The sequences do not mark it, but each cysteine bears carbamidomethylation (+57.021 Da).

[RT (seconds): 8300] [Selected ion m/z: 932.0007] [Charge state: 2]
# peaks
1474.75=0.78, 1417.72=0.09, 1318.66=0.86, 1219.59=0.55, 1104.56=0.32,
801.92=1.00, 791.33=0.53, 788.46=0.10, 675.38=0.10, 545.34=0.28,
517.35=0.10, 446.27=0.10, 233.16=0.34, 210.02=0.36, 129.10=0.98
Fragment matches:
233.16,a2
446.27,b4
545.34,b5
675.38,y6
788.46,y7
801.92,y15++
1104.56,y10
1219.59,y11
1318.66,y12
1417.72,y13
1474.75,y14
Match: FIKGVVDSNDLSLNVSR
Probability correct: 0.99
Modified residues: none
Chemical formula: C81H135N23O27
Share of listed intensity explained: 70%
From protein: Chaperone protein HtpG (htpG, Q88FB9)
Species: Pseudomonas putida
Observed mass: 1861.987 Da
Order not shown by the fragments: F1-I2, S8-D10, S12-R17

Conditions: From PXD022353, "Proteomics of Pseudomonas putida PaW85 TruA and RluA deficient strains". Organism(s): Pseudomonas putida KT2440. The proteins underwent trypsin digestion. Data were collected on LTQ Orbitrap XL.